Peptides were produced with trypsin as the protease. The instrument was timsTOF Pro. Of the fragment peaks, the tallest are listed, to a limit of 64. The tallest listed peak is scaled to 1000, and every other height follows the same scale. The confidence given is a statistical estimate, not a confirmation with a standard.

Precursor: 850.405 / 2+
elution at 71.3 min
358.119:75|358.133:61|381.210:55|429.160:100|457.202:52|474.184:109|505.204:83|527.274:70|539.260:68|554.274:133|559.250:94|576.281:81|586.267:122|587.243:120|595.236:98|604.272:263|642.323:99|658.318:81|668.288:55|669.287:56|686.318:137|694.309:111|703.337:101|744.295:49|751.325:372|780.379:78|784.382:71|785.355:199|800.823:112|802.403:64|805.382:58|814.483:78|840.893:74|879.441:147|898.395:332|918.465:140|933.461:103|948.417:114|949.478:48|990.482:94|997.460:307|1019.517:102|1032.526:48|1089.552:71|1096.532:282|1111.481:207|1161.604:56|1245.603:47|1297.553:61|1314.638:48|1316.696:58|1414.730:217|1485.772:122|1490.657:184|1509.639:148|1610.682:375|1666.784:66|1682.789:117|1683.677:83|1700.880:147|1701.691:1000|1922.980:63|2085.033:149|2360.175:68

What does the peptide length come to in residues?
Residue count: 16.

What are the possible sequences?
VDGNAFVVFGVM(ox)DGEK
Estimated confidence: secure

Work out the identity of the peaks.
751.325 y(7), 898.395 y(8), 997.460 y(9), 1096.532 y(10), 604.272 b(6), 686.318 b(7)-NH3, 586.267 b(6)-H2O, 587.243 b(6)-NH3, 694.309 y(6), 933.461 y(9)-CH4SO, 703.337 b(7), 595.236 y(5), 802.403 b(8), 358.133 internal DGNA, 457.202 b(5), 1032.526 y(10)-CH4SO, 949.478 b(9), 1314.638 y(12)

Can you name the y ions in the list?
y5, y6, y7, y8, y9, y10 and y12.

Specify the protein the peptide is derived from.
Complement C3-like (LOC113097363, A0A6P6PBH0, Carassius auratus), residues 264 to 279.